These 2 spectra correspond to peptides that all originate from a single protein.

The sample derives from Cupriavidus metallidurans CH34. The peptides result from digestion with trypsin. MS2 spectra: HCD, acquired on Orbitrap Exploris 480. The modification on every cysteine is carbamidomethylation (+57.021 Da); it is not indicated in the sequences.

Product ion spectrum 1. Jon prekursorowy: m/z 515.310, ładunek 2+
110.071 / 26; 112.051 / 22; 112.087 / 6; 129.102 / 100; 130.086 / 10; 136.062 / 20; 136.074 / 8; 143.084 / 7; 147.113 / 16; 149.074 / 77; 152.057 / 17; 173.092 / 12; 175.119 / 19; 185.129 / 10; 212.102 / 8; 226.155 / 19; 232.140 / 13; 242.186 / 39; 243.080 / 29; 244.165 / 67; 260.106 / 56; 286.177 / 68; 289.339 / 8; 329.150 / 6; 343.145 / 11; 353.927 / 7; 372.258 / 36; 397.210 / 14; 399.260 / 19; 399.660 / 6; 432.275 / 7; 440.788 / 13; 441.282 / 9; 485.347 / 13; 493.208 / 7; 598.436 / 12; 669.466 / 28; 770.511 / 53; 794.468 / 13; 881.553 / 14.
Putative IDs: {"MQTALLKPK": "very strong, 99%"}
Fragment matches:
110.071 / 26 "?"; 112.051 / 22 "?"; 112.087 / 6 "?"; 129.102 / 100 "y1-H2O"; 130.086 / 10 "y1-NH3"; 136.062 / 20 "?"; 136.074 / 8 "?"; 143.084 / 7 "?"; 147.113 / 16 "y1"; 149.074 / 77 "?"; 152.057 / 17 "?"; 173.092 / 12 "?"; 175.119 / 19 "?"; 185.129 / 10 "?"; 212.102 / 8 "?"; 226.155 / 19 "y2-H2O"; 232.140 / 13 "?"; 242.186 / 39 "?"; 243.080 / 29 "b2-NH3"; 244.165 / 67 "y2"; 260.106 / 56 "b2"; 286.177 / 68 "int. TAL"; 289.339 / 8 "?"; 329.150 / 6 "?"; 343.145 / 11 "b3-H2O"; 353.927 / 7 "?"; 372.258 / 36 "y3"; 397.210 / 14 "?"; 399.260 / 19 "int. TALL"; 399.660 / 6 "?"; 432.275 / 7 "?"; 440.788 / 13 "y8-H2O++"; 441.282 / 9 "y8-NH3++"; 485.347 / 13 "y4"; 493.208 / 7 "?"; 598.436 / 12 "y5"; 669.466 / 28 "y6"; 770.511 / 53 "y7"; 794.468 / 13 "?"; 881.553 / 14 "y8-NH3".

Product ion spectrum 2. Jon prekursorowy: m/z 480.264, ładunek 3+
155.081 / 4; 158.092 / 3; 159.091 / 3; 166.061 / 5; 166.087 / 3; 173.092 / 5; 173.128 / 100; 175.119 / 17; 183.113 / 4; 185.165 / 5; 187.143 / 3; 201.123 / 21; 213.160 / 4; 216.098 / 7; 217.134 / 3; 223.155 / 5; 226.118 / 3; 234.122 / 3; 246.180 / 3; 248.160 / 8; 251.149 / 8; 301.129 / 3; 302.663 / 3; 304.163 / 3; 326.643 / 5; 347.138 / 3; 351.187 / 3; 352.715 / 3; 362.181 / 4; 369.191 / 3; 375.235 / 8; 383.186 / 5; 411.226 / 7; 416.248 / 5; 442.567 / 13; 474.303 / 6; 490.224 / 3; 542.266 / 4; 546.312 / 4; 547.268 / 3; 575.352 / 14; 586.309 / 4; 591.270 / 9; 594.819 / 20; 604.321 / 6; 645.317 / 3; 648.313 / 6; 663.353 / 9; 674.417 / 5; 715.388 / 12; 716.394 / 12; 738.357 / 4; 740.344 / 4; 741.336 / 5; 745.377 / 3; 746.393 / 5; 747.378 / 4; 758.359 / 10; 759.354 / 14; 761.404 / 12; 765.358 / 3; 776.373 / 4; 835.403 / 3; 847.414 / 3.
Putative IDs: {"LHNRDEVTVSLR": "very strong, 99%"}
Fragment matches:
155.081 / 4 "?"; 158.092 / 3 "y1-NH3"; 159.091 / 3 "?"; 166.061 / 5 "?"; 166.087 / 3 "?"; 173.092 / 5 "?"; 173.128 / 100 "?"; 175.119 / 17 "y1"; 183.113 / 4 "?"; 185.165 / 5 "?"; 187.143 / 3 "?"; 201.123 / 21 "?"; 213.160 / 4 "?"; 216.098 / 7 "?"; 217.134 / 3 "?"; 223.155 / 5 "a2"; 226.118 / 3 "?"; 234.122 / 3 "?"; 246.180 / 3 "?"; 248.160 / 8 "?"; 251.149 / 8 "b2"; 301.129 / 3 "?"; 302.663 / 3 "?"; 304.163 / 3 "?"; 326.643 / 5 "?"; 347.138 / 3 "?"; 351.187 / 3 "?"; 352.715 / 3 "?"; 362.181 / 4 "?"; 369.191 / 3 "?"; 375.235 / 8 "y3"; 383.186 / 5 "b6++"; 411.226 / 7 "?"; 416.248 / 5 "?"; 442.567 / 13 "y11+++"; 474.303 / 6 "y4"; 490.224 / 3 "?"; 542.266 / 4 "?"; 546.312 / 4 "?"; 547.268 / 3 "?"; 575.352 / 14 "y5"; 586.309 / 4 "y10-NH3++"; 591.270 / 9 "?"; 594.819 / 20 "y10++"; 604.321 / 6 "?"; 645.317 / 3 "?"; 648.313 / 6 "?"; 663.353 / 9 "y11++"; 674.417 / 5 "y6"; 715.388 / 12 "?"; 716.394 / 12 "?"; 738.357 / 4 "?"; 740.344 / 4 "?"; 741.336 / 5 "?"; 745.377 / 3 "?"; 746.393 / 5 "?"; 747.378 / 4 "?"; 758.359 / 10 "?"; 759.354 / 14 "?"; 761.404 / 12 "?"; 765.358 / 3 "b6"; 776.373 / 4 "?"; 835.403 / 3 "?"; 847.414 / 3 "b7-NH3".

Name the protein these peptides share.
DNA-directed RNA polymerase subunit alpha (rpoA, Q1LI63).

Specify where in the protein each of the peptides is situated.
MQTALLKPK (1-9), LHNRDEVTVSLR (89-100).

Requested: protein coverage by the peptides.
Residue count: 21 covered of 326 total (6%).